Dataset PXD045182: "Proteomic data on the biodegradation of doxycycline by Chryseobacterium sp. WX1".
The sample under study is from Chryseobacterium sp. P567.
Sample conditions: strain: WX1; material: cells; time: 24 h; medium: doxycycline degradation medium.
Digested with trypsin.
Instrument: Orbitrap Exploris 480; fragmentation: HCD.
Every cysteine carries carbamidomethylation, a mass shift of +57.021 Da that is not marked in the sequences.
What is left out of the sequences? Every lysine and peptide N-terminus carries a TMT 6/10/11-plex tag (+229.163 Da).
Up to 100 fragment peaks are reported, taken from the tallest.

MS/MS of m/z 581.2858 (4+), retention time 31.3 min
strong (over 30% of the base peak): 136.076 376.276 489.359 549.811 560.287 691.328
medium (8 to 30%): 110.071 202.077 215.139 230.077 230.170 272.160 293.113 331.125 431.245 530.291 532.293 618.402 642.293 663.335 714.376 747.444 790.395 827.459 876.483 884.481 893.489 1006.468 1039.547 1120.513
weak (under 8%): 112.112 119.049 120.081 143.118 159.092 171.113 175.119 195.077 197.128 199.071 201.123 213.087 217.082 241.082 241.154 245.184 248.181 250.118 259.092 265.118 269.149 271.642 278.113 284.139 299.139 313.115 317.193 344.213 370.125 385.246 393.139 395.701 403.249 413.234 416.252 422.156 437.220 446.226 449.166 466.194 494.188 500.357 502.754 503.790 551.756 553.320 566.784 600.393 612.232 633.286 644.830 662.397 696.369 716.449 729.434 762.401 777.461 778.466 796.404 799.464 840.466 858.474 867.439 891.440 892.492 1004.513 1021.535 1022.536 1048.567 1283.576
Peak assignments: 376.276 (y1 +K) | 489.359 (y2 +L) | 245.184 (y2(2+)) | 618.402 (y3 +E) | 747.444 (y4 +E) | 876.483 (y5 +E) | 1039.547 (y6 +Y) | 344.213 (b1 +N) | 431.245 (b2 +S) | 560.287 (b3 +E) | 691.328 (b4 +M) | 790.395 (b5 +V) | 891.440 (b6 +T) | 1006.468 (b7 +D) | 1120.513 (b8 +N) | 1283.576 (b9 +Y) | 600.393 (y3-H2O) | 729.434 (y4-H2O) | 858.474 (y5-H2O) | 1021.535 (y6-H2O) | 413.234 (b2-H2O) | 403.249 (a2) | 532.293 (a3) | 663.335 (a4) | 762.401 (a5) | 199.071 (internal SE-H2O) | 201.123 (internal VT) | 217.082 (internal SE) | 230.077 (internal DN) | 241.082 (internal EE-H2O) | 250.118 (internal NY-CO) | 259.092 (internal EE) | 265.118 (internal YE-CO) | 278.113 (internal NY) | 293.113 (internal YE) | 313.115 (internal TDN-H2O) | 331.125 (internal TDN) | 393.139 (internal DNY) | 422.156 (internal YEE) | 494.188 (internal TDNY) | 136.076 (Y immonium) | 230.170 (whole tag)
Likeliest peptide: NSEMVTDNYYEEELK [99%]
Modifications: only the fixed ones
Molecular formula: C95[13C]8H158N20[15N]2O36S
Matched intensity: 68%
Bond coverage: 14 of 14
Order not shown by the fragments: none